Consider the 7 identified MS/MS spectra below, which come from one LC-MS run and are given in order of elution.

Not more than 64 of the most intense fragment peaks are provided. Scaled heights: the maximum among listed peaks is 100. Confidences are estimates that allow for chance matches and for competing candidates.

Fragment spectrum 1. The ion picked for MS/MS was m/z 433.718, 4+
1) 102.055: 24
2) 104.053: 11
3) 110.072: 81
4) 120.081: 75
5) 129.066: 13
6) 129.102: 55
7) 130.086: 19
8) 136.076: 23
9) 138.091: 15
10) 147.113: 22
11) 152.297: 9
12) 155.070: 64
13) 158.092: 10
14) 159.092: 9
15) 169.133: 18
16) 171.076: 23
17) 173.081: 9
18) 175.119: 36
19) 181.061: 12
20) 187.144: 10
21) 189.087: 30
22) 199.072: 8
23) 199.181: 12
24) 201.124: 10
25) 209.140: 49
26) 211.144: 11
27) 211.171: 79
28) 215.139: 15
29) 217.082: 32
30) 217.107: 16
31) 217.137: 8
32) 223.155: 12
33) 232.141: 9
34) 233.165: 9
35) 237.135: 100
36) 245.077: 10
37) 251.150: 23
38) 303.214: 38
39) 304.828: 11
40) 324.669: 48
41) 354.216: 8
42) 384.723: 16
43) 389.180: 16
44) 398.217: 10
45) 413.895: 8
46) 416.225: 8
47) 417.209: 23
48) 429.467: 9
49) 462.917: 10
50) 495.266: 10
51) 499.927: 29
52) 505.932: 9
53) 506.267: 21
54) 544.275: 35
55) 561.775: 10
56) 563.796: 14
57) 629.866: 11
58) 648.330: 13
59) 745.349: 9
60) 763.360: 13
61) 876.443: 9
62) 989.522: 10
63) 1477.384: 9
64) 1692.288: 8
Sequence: TDEFLHIIDTEDKR
Estimated confidence: 99%
Close rivals: none close
PTMs: none
Organism: Bacillus subtilis
Residues the ladder does not order: T10-D12
Assigned peaks:
1) 102.055: 24 [E immonium]
2) 104.053: 11 [?]
3) 110.072: 81 [H immonium]
4) 120.081: 75 [F immonium]
5) 129.066: 13 [?]
6) 129.102: 55 [?]
7) 130.086: 19 [?]
8) 136.076: 23 [?]
9) 138.091: 15 [?]
10) 147.113: 22 [?]
11) 152.297: 9 [?]
12) 155.070: 64 [?]
13) 158.092: 10 [y1-NH3]
14) 159.092: 9 [?]
15) 169.133: 18 [?]
16) 171.076: 23 [?]
17) 173.081: 9 [?]
18) 175.119: 36 [y1]
19) 181.061: 12 [?]
20) 187.144: 10 [?]
21) 189.087: 30 [a2]
22) 199.072: 8 [b2-H2O]
23) 199.181: 12 [?]
24) 201.124: 10 [?]
25) 209.140: 49 [?]
26) 211.144: 11 [?]
27) 211.171: 79 [?]
28) 215.139: 15 [?]
29) 217.082: 32 [b2]
30) 217.107: 16 [?]
31) 217.137: 8 [?]
32) 223.155: 12 [?]
33) 232.141: 9 [?]
34) 233.165: 9 [?]
35) 237.135: 100 [?]
36) 245.077: 10 [?]
37) 251.150: 23 [?]
38) 303.214: 38 [y2]
39) 304.828: 11 [?]
40) 324.669: 48 [y5^2]
41) 354.216: 8 [?]
42) 384.723: 16 [?]
43) 389.180: 16 [?]
44) 398.217: 10 [internal FLH]
45) 413.895: 8 [y10^3]
46) 416.225: 8 [?]
47) 417.209: 23 [?]
48) 429.467: 9 [p-NH3^4]
49) 462.917: 10 [y11^3]
50) 495.266: 10 [y8^2]
51) 499.927: 29 [?]
52) 505.932: 9 [y12^3]
53) 506.267: 21 [?]
54) 544.275: 35 [y13^3]
55) 561.775: 10 [?]
56) 563.796: 14 [y9^2]
57) 629.866: 11 [?]
58) 648.330: 13 [y5]
59) 745.349: 9 [y6-H2O]
60) 763.360: 13 [y6]
61) 876.443: 9 [y7]
62) 989.522: 10 [y8]
63) 1477.384: 9 [?]
64) 1692.288: 8 [?]

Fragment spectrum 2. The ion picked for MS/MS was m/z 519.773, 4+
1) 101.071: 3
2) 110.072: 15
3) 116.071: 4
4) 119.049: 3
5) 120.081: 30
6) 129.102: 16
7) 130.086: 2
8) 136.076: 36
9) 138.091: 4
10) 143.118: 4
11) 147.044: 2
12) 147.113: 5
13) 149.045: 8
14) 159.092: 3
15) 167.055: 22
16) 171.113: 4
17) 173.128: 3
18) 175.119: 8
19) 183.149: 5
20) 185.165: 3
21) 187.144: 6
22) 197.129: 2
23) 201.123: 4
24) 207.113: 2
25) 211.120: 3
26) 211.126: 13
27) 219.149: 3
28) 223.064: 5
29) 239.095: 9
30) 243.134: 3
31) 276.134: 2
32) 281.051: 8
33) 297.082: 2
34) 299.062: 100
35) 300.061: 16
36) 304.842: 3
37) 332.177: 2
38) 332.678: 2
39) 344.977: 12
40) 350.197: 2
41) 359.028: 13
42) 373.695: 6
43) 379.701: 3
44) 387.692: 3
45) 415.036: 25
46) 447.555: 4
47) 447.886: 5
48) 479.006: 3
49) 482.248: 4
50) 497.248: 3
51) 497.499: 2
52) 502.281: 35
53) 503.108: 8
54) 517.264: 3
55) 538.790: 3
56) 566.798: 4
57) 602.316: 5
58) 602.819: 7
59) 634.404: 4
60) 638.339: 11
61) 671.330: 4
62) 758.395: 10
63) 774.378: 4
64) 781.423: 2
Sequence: YPDREIVAVFQPHTFTR
Estimated confidence: 90%
Close rivals: none close
PTMs: none
Organism: Bacillus subtilis
Residues the ladder does not order: P2-I6, F10-Q11, P12-T16
Assigned peaks:
1) 101.071: 3 [Q immonium]
2) 110.072: 15 [H immonium]
3) 116.071: 4 [?]
4) 119.049: 3 [?]
5) 120.081: 30 [F immonium]
6) 129.102: 16 [?]
7) 130.086: 2 [?]
8) 136.076: 36 [Y immonium]
9) 138.091: 4 [?]
10) 143.118: 4 [?]
11) 147.044: 2 [?]
12) 147.113: 5 [?]
13) 149.045: 8 [?]
14) 159.092: 3 [?]
15) 167.055: 22 [?]
16) 171.113: 4 [?]
17) 173.128: 3 [?]
18) 175.119: 8 [y1]
19) 183.149: 5 [?]
20) 185.165: 3 [?]
21) 187.144: 6 [?]
22) 197.129: 2 [?]
23) 201.123: 4 [?]
24) 207.113: 2 [?]
25) 211.120: 3 [?]
26) 211.126: 13 [?]
27) 219.149: 3 [?]
28) 223.064: 5 [?]
29) 239.095: 9 [?]
30) 243.134: 3 [?]
31) 276.134: 2 [?]
32) 281.051: 8 [?]
33) 297.082: 2 [?]
34) 299.062: 100 [?]
35) 300.061: 16 [?]
36) 304.842: 3 [?]
37) 332.177: 2 [?]
38) 332.678: 2 [?]
39) 344.977: 12 [?]
40) 350.197: 2 [?]
41) 359.028: 13 [?]
42) 373.695: 6 [?]
43) 379.701: 3 [y6^2]
44) 387.692: 3 [b6^2]
45) 415.036: 25 [?]
46) 447.555: 4 [?]
47) 447.886: 5 [?]
48) 479.006: 3 [y16^4]
49) 482.248: 4 [?]
50) 497.248: 3 [?]
51) 497.499: 2 [?]
52) 502.281: 35 [?]
53) 503.108: 8 [?]
54) 517.264: 3 [y8^2]
55) 538.790: 3 [?]
56) 566.798: 4 [y9^2]
57) 602.316: 5 [y10^2]
58) 602.819: 7 [y10^2+i]
59) 634.404: 4 [?]
60) 638.339: 11 [y16^3]
61) 671.330: 4 [?]
62) 758.395: 10 [y6]
63) 774.378: 4 [b6]
64) 781.423: 2 [?]

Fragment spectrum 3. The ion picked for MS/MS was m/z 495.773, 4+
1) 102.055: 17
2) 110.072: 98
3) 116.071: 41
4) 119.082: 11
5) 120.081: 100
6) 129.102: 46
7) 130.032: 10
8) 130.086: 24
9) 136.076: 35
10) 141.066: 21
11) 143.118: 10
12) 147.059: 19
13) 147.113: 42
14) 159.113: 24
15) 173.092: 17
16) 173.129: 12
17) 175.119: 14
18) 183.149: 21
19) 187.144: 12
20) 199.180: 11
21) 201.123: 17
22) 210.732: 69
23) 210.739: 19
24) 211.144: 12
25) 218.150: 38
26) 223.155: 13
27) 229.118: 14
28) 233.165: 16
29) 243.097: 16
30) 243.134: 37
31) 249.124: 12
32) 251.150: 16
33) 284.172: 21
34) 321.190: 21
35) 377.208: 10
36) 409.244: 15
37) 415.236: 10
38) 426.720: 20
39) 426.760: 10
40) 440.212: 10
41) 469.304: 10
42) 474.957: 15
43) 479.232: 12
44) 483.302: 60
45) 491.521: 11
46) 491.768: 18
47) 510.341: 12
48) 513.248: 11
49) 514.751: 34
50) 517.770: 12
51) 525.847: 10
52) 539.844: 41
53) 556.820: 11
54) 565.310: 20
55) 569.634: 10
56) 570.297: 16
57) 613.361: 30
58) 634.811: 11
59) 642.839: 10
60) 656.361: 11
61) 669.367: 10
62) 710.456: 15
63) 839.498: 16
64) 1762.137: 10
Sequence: TQRPSVC[+71.0371]NAIESLLIHK
Estimated confidence: 90%
Close rivals: none close
Organism: Bacillus subtilis
Assigned peaks:
1) 102.055: 17 [E immonium]
2) 110.072: 98 [H immonium]
3) 116.071: 41 [?]
4) 119.082: 11 [?]
5) 120.081: 100 [?]
6) 129.102: 46 [y1-H2O]
7) 130.032: 10 [?]
8) 130.086: 24 [y1-NH3]
9) 136.076: 35 [?]
10) 141.066: 21 [?]
11) 143.118: 10 [?]
12) 147.059: 19 [?]
13) 147.113: 42 [y1]
14) 159.113: 24 [?]
15) 173.092: 17 [?]
16) 173.129: 12 [?]
17) 175.119: 14 [?]
18) 183.149: 21 [?]
19) 187.144: 12 [?]
20) 199.180: 11 [?]
21) 201.123: 17 [?]
22) 210.732: 69 [?]
23) 210.739: 19 [?]
24) 211.144: 12 [?]
25) 218.150: 38 [?]
26) 223.155: 13 [?]
27) 229.118: 14 [?]
28) 233.165: 16 [?]
29) 243.097: 16 [?]
30) 243.134: 37 [?]
31) 249.124: 12 [?]
32) 251.150: 16 [?]
33) 284.172: 21 [y2]
34) 321.190: 21 [?]
35) 377.208: 10 [?]
36) 409.244: 15 [?]
37) 415.236: 10 [?]
38) 426.720: 20 [?]
39) 426.760: 10 [?]
40) 440.212: 10 [?]
41) 469.304: 10 [?]
42) 474.957: 15 [?]
43) 479.232: 12 [b8^2]
44) 483.302: 60 [?]
45) 491.521: 11 [p-NH3^4]
46) 491.768: 18 [p-NH3^4+i]
47) 510.341: 12 [y4]
48) 513.248: 11 [?]
49) 514.751: 34 [b9^2]
50) 517.770: 12 [?]
51) 525.847: 10 [?]
52) 539.844: 41 [?]
53) 556.820: 11 [?]
54) 565.310: 20 [?]
55) 569.634: 10 [?]
56) 570.297: 16 [b5]
57) 613.361: 30 [?]
58) 634.811: 11 [?]
59) 642.839: 10 [?]
60) 656.361: 11 [y11^2]
61) 669.367: 10 [b6]
62) 710.456: 15 [y6]
63) 839.498: 16 [y7]
64) 1762.137: 10 [?]

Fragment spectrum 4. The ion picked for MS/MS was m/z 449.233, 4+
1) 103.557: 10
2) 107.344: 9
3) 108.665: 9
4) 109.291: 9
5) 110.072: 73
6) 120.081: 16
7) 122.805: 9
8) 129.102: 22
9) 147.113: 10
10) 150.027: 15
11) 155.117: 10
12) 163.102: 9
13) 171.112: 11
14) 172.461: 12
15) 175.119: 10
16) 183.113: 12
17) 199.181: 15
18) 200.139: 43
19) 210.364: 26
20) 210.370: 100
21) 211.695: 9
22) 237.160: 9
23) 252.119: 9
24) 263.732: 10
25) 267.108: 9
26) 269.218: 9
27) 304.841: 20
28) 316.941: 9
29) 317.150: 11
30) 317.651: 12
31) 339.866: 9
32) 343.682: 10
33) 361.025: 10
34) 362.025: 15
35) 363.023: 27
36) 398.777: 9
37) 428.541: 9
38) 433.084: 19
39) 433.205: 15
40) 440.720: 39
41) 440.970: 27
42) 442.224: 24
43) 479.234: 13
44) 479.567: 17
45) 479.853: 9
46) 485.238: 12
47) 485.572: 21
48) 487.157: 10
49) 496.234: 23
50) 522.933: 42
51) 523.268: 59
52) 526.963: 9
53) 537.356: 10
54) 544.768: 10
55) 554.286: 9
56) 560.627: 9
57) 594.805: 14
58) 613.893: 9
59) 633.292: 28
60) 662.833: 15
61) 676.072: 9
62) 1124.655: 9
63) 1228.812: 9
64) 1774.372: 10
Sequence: NLLEHVNDLIHFC[+71.0371]R
Estimated confidence: 90%
Close rivals: none close
Organism: Bacillus subtilis
Assigned peaks:
1) 103.557: 10 [?]
2) 107.344: 9 [?]
3) 108.665: 9 [?]
4) 109.291: 9 [?]
5) 110.072: 73 [H immonium]
6) 120.081: 16 [F immonium]
7) 122.805: 9 [?]
8) 129.102: 22 [?]
9) 147.113: 10 [?]
10) 150.027: 15 [?]
11) 155.117: 10 [?]
12) 163.102: 9 [?]
13) 171.112: 11 [?]
14) 172.461: 12 [?]
15) 175.119: 10 [y1]
16) 183.113: 12 [?]
17) 199.181: 15 [?]
18) 200.139: 43 [a2]
19) 210.364: 26 [?]
20) 210.370: 100 [?]
21) 211.695: 9 [?]
22) 237.160: 9 [?]
23) 252.119: 9 [?]
24) 263.732: 10 [?]
25) 267.108: 9 [?]
26) 269.218: 9 [?]
27) 304.841: 20 [?]
28) 316.941: 9 [?]
29) 317.150: 11 [y4^2]
30) 317.651: 12 [?]
31) 339.866: 9 [?]
32) 343.682: 10 [?]
33) 361.025: 10 [?]
34) 362.025: 15 [?]
35) 363.023: 27 [?]
36) 398.777: 9 [?]
37) 428.541: 9 [?]
38) 433.084: 19 [?]
39) 433.205: 15 [?]
40) 440.720: 39 [?]
41) 440.970: 27 [?]
42) 442.224: 24 [y10^3]
43) 479.234: 13 [y7-NH3^2]
44) 479.567: 17 [?]
45) 479.853: 9 [?]
46) 485.238: 12 [y11^3]
47) 485.572: 21 [y11^3+i]
48) 487.157: 10 [?]
49) 496.234: 23 [y3]
50) 522.933: 42 [y12^3]
51) 523.268: 59 [y12^3+i]
52) 526.963: 9 [?]
53) 537.356: 10 [?]
54) 544.768: 10 [y8^2]
55) 554.286: 9 [?]
56) 560.627: 9 [y13^3]
57) 594.805: 14 [?]
58) 613.893: 9 [?]
59) 633.292: 28 [y4]
60) 662.833: 15 [y10^2]
61) 676.072: 9 [?]
62) 1124.655: 9 [?]
63) 1228.812: 9 [?]
64) 1774.372: 10 [?]

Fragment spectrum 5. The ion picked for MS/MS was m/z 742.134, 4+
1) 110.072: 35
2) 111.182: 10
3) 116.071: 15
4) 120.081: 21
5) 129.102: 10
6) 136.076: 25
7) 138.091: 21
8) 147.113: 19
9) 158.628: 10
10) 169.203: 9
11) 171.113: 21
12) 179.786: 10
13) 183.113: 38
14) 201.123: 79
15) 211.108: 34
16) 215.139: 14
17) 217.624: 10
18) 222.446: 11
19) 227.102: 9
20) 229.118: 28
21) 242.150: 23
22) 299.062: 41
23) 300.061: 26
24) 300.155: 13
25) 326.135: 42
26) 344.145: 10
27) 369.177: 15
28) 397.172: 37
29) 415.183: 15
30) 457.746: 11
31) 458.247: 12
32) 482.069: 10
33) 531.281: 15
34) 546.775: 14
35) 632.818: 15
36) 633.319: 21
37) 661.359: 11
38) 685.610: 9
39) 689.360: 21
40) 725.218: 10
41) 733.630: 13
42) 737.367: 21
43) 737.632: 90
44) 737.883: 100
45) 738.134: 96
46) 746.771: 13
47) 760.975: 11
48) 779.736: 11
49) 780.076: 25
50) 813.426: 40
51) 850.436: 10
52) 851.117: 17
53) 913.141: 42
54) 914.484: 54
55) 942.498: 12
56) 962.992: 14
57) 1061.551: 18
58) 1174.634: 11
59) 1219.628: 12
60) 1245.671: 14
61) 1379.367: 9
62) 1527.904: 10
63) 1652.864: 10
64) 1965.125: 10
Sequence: EVDALTGEILGDRDHVAIFPASHFVTR
Estimated confidence: 90%
Close rivals: none close
PTMs: none
Organism: Bacillus subtilis
Residues the ladder does not order: E1-V2, G7-L10, G11-V16, P20-R27
Assigned peaks:
1) 110.072: 35 [H immonium]
2) 111.182: 10 [?]
3) 116.071: 15 [?]
4) 120.081: 21 [F immonium]
5) 129.102: 10 [?]
6) 136.076: 25 [?]
7) 138.091: 21 [?]
8) 147.113: 19 [?]
9) 158.628: 10 [?]
10) 169.203: 9 [?]
11) 171.113: 21 [internal LG]
12) 179.786: 10 [?]
13) 183.113: 38 [?]
14) 201.123: 79 [a2]
15) 211.108: 34 [b2-H2O]
16) 215.139: 14 [internal LT]
17) 217.624: 10 [?]
18) 222.446: 11 [?]
19) 227.102: 9 [?]
20) 229.118: 28 [b2]
21) 242.150: 23 [?]
22) 299.062: 41 [?]
23) 300.061: 26 [?]
24) 300.155: 13 [internal DAL]
25) 326.135: 42 [b3-H2O]
26) 344.145: 10 [b3]
27) 369.177: 15 [?]
28) 397.172: 37 [b4-H2O]
29) 415.183: 15 [b4]
30) 457.746: 11 [y8^2]
31) 458.247: 12 [y8^2+i]
32) 482.069: 10 [?]
33) 531.281: 15 [y9^2]
34) 546.775: 14 [?]
35) 632.818: 15 [?]
36) 633.319: 21 [?]
37) 661.359: 11 [?]
38) 685.610: 9 [?]
39) 689.360: 21 [?]
40) 725.218: 10 [?]
41) 733.630: 13 [?]
42) 737.367: 21 [?]
43) 737.632: 90 [p-H2O^4]
44) 737.883: 100 [p-NH3^4]
45) 738.134: 96 [p-NH3^4+i]
46) 746.771: 13 [?]
47) 760.975: 11 [?]
48) 779.736: 11 [y21^3]
49) 780.076: 25 [y21^3+i]
50) 813.426: 40 [y22^3]
51) 850.436: 10 [?]
52) 851.117: 17 [y23^3]
53) 913.141: 42 [y25^3]
54) 914.484: 54 [y8]
55) 942.498: 12 [?]
56) 962.992: 14 [y17^2]
57) 1061.551: 18 [y9]
58) 1174.634: 11 [y10]
59) 1219.628: 12 [y22^2]
60) 1245.671: 14 [y11]
61) 1379.367: 9 [?]
62) 1527.904: 10 [?]
63) 1652.864: 10 [?]
64) 1965.125: 10 [?]

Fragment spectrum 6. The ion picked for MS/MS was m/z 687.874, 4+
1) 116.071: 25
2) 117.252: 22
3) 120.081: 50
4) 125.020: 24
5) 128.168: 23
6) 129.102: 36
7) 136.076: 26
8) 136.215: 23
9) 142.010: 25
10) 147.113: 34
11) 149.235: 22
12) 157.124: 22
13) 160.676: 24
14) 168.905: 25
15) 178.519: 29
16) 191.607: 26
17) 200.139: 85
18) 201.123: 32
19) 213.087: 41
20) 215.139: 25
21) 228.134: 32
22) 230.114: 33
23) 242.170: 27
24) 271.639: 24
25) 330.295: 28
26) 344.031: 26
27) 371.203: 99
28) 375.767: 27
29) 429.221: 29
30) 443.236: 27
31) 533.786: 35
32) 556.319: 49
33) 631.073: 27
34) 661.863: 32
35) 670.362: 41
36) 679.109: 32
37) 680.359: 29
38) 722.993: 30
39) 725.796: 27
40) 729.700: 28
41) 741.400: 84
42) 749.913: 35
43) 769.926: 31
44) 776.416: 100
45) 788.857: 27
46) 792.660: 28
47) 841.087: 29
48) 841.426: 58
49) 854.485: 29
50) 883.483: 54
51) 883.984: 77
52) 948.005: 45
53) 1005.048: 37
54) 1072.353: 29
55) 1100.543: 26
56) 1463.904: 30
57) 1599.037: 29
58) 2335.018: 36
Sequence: RGQTLNALETLTQLALNRYPGQYK
Estimated confidence: 90%
Close rivals: none close
PTMs: none
Organism: Bacillus subtilis
Residues the ladder does not order: R1-T4, T10-L11, T12-Q13, L14-Y23
Assigned peaks:
1) 116.071: 25 [?]
2) 117.252: 22 [?]
3) 120.081: 50 [?]
4) 125.020: 24 [?]
5) 128.168: 23 [?]
6) 129.102: 36 [y1-H2O]
7) 136.076: 26 [Y immonium]
8) 136.215: 23 [?]
9) 142.010: 25 [?]
10) 147.113: 34 [y1]
11) 149.235: 22 [?]
12) 157.124: 22 [?]
13) 160.676: 24 [?]
14) 168.905: 25 [?]
15) 178.519: 29 [?]
16) 191.607: 26 [?]
17) 200.139: 85 [?]
18) 201.123: 32 [?]
19) 213.087: 41 [?]
20) 215.139: 25 [?]
21) 228.134: 32 [?]
22) 230.114: 33 [?]
23) 242.170: 27 [?]
24) 271.639: 24 [?]
25) 330.295: 28 [?]
26) 344.031: 26 [?]
27) 371.203: 99 [b7^2]
28) 375.767: 27 [?]
29) 429.221: 29 [?]
30) 443.236: 27 [b4]
31) 533.786: 35 [b10-H2O^2]
32) 556.319: 49 [b5]
33) 631.073: 27 [?]
34) 661.863: 32 [y11^2]
35) 670.362: 41 [b6]
36) 679.109: 32 [?]
37) 680.359: 29 [?]
38) 722.993: 30 [?]
39) 725.796: 27 [?]
40) 729.700: 28 [?]
41) 741.400: 84 [b7]
42) 749.913: 35 [?]
43) 769.926: 31 [?]
44) 776.416: 100 [y13^2]
45) 788.857: 27 [?]
46) 792.660: 28 [?]
47) 841.087: 29 [?]
48) 841.426: 58 [?]
49) 854.485: 29 [b8]
50) 883.483: 54 [y15^2]
51) 883.984: 77 [y15^2+i]
52) 948.005: 45 [y16^2]
53) 1005.048: 37 [?]
54) 1072.353: 29 [?]
55) 1100.543: 26 [?]
56) 1463.904: 30 [?]
57) 1599.037: 29 [?]
58) 2335.018: 36 [?]

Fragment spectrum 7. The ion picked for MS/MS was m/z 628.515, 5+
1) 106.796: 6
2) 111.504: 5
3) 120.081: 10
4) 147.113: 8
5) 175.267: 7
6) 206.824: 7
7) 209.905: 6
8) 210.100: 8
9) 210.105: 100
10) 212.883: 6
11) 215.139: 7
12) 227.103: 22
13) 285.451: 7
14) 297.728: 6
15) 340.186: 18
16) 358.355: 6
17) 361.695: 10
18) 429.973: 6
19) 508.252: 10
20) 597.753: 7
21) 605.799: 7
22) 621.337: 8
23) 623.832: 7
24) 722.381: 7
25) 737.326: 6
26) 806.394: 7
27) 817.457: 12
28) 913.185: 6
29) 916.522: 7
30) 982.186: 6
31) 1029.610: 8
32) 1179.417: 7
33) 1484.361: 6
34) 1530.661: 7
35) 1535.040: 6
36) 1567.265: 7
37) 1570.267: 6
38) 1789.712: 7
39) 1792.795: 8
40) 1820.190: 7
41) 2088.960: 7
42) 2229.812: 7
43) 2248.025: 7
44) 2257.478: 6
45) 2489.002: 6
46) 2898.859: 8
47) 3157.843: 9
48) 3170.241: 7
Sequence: HAGELLTPPGKDEM[Oxidation]DEFPELVAHTFTIK
Estimated confidence: 90%
Close rivals: none close
PTMs: oxidation on M14
Organism: Bacillus subtilis
Residues the ladder does not order: H1-L5, P8-E19, A22-I27
Assigned peaks:
1) 106.796: 6 [?]
2) 111.504: 5 [?]
3) 120.081: 10 [F immonium]
4) 147.113: 8 [y1]
5) 175.267: 7 [?]
6) 206.824: 7 [?]
7) 209.905: 6 [?]
8) 210.100: 8 [?]
9) 210.105: 100 [?]
10) 212.883: 6 [?]
11) 215.139: 7 [?]
12) 227.103: 22 [?]
13) 285.451: 7 [?]
14) 297.728: 6 [?]
15) 340.186: 18 [?]
16) 358.355: 6 [?]
17) 361.695: 10 [b7^2]
18) 429.973: 6 [?]
19) 508.252: 10 [b5]
20) 597.753: 7 [?]
21) 605.799: 7 [?]
22) 621.337: 8 [b6]
23) 623.832: 7 [?]
24) 722.381: 7 [b7]
25) 737.326: 6 [?]
26) 806.394: 7 [y21^3]
27) 817.457: 12 [y7]
28) 913.185: 6 [?]
29) 916.522: 7 [y8]
30) 982.186: 6 [?]
31) 1029.610: 8 [y9]
32) 1179.417: 7 [?]
33) 1484.361: 6 [?]
34) 1530.661: 7 [?]
35) 1535.040: 6 [?]
36) 1567.265: 7 [?]
37) 1570.267: 6 [?]
38) 1789.712: 7 [?]
39) 1792.795: 8 [?]
40) 1820.190: 7 [?]
41) 2088.960: 7 [?]
42) 2229.812: 7 [?]
43) 2248.025: 7 [?]
44) 2257.478: 6 [?]
45) 2489.002: 6 [?]
46) 2898.859: 8 [?]
47) 3157.843: 9 [?]
48) 3170.241: 7 [?]

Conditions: Source organism: Bacillus subtilis subsp. subtilis str. 168. Experimental condition: strain: 168; material: cell debris (insoluble fraction); treatment: in-cell crosslinking with DSSO; fraction: SCX 13. Peptides were produced with trypsin as the protease. The instrument used was Q Exactive HF.